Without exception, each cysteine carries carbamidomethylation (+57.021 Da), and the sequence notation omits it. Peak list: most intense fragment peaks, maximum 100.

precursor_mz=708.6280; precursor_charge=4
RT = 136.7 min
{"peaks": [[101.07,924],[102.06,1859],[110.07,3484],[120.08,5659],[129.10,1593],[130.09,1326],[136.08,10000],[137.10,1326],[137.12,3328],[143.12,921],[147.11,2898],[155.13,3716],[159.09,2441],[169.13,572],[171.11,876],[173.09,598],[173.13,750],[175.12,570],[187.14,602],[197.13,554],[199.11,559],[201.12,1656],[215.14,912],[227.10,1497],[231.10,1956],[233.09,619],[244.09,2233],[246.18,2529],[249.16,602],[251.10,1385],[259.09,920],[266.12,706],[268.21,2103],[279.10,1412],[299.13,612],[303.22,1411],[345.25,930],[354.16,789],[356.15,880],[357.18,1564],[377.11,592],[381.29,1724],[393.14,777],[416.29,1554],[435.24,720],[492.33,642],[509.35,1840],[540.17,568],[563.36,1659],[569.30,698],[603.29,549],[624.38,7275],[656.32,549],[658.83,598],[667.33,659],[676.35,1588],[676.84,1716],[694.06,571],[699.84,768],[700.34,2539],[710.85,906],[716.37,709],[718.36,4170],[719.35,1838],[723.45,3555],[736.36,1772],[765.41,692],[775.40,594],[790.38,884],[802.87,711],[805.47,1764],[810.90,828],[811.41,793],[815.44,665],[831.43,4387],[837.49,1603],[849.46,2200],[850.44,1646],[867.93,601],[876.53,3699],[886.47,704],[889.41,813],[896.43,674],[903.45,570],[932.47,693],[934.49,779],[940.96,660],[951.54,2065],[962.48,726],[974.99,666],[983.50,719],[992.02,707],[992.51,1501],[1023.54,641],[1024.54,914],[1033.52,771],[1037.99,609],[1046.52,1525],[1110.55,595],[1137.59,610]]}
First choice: KLYKNAREREKYDNM(+15.99)AELFAVVK (confidence 90%)
Mods: oxidation on M15; Error: +1.0 ppm; Bonds covered: 10 of 22; Neutral mass: 2830.483 Da; Residues whose order the peaks leave open: K1-D13
Explained peaks: 147.11 [y1+], 246.18 [y2+], 345.25 [y3+], 173.13 [y3++], 416.29 [y4+], 563.36 [y5+], 805.47 [y7+], 876.53 [y8+], 1023.54 [y9+], 1137.59 [y10+], 569.30 [y10++], 676.35 [b16+++], 719.35 [b17+++], 129.10 [y1-H2O+], 130.09 [y1-NH3+], 699.84 [y12-NH3++], 377.11 [int DNM(+15.99)], 393.14 [int YDN], 540.17 [int YDNM(+15.99)], 102.06 [imm(E)], 120.08 [imm(F)], 136.08 [imm(Y)]

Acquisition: The sample originates from Homo sapiens. Conditions of this sample: material: prostate tissue (FFPE radical prostatectomy); extract: whole cell protein extract, SAX fractionated; method: Super-SILAC spike-in reference, Q Exactive. Which fragmentation method? HCD.